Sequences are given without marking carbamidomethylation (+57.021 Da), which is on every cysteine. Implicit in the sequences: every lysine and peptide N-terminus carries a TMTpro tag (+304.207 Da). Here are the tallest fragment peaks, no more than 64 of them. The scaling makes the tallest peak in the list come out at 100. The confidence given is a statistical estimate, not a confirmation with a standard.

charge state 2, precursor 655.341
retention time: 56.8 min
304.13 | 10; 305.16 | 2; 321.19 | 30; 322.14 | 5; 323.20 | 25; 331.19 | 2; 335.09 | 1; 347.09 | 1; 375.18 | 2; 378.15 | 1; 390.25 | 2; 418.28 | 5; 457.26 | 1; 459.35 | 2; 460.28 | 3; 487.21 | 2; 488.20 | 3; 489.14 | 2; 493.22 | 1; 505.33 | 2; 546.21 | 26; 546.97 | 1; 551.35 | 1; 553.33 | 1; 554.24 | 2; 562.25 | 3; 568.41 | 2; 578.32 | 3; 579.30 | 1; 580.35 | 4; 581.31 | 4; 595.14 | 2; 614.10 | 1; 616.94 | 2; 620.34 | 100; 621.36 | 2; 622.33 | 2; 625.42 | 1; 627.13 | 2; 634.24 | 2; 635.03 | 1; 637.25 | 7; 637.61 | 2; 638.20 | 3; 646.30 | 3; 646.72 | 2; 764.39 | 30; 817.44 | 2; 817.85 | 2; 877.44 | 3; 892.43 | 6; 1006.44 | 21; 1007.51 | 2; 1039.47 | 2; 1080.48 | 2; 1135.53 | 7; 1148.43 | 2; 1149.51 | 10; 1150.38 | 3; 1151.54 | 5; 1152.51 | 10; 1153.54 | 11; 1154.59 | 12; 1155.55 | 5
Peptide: LCADLEER
Confidence: very high
Modified residues: only the fixed ones; Molecular formula: C48[13C]7H93N13[15N]2O19S; Calculated mass: 1308.6668 Da; Share of listed intensity explained: 29%; Backbone bonds with an ion: 7 of 7; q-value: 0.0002; Protein: site-specific DNA-methyltransferase (adenine-specific) (KY5_6035, A0A291QHY2); Residues: 346-353; Species: Streptomyces formicae; Stretches of unproven order: none
Identified fragments:
304.13 | 10 y2; 305.16 | 2 unknown; 321.19 | 30 unknown; 322.14 | 5 unknown; 323.20 | 25 unknown; 331.19 | 2 y5^2; 335.09 | 1 unknown; 347.09 | 1 unknown; 375.18 | 2 unknown; 378.15 | 1 unknown; 390.25 | 2 a1; 418.28 | 5 b1; 457.26 | 1 unknown; 459.35 | 2 unknown; 460.28 | 3 unknown; 487.21 | 2 unknown; 488.20 | 3 unknown; 489.14 | 2 unknown; 493.22 | 1 unknown; 505.33 | 2 unknown; 546.21 | 26 y4; 546.97 | 1 unknown; 551.35 | 1 unknown; 553.33 | 1 unknown; 554.24 | 2 unknown; 562.25 | 3 unknown; 568.41 | 2 unknown; 578.32 | 3 b2; 579.30 | 1 unknown; 580.35 | 4 unknown; 581.31 | 4 unknown; 595.14 | 2 unknown; 614.10 | 1 unknown; 616.94 | 2 unknown; 620.34 | 100 unknown; 621.36 | 2 unknown; 622.33 | 2 unknown; 625.42 | 1 unknown; 627.13 | 2 unknown; 634.24 | 2 unknown; 635.03 | 1 unknown; 637.25 | 7 unknown; 637.61 | 2 unknown; 638.20 | 3 unknown; 646.30 | 3 parent-H2O^2; 646.72 | 2 unknown; 764.39 | 30 b4; 817.44 | 2 unknown; 817.85 | 2 unknown; 877.44 | 3 b5; 892.43 | 6 y7; 1006.44 | 21 b6; 1007.51 | 2 b6 isotope; 1039.47 | 2 unknown; 1080.48 | 2 unknown; 1135.53 | 7 b7; 1148.43 | 2 unknown; 1149.51 | 10 unknown; 1150.38 | 3 unknown; 1151.54 | 5 unknown; 1152.51 | 10 unknown; 1153.54 | 11 unknown; 1154.59 | 12 unknown; 1155.55 | 5 unknown

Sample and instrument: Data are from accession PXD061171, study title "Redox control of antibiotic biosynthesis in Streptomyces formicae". Sample origin: Streptomyces formicae. Recorded for this sample: material: whole-cell biomass; medium: SFM agar; time: 5 days growth. Proteolytic enzyme: trypsin. Note that the data were acquired on Orbitrap Eclipse with CID fragmentation. Expect fragment mass errors of up to 0.5 m/z.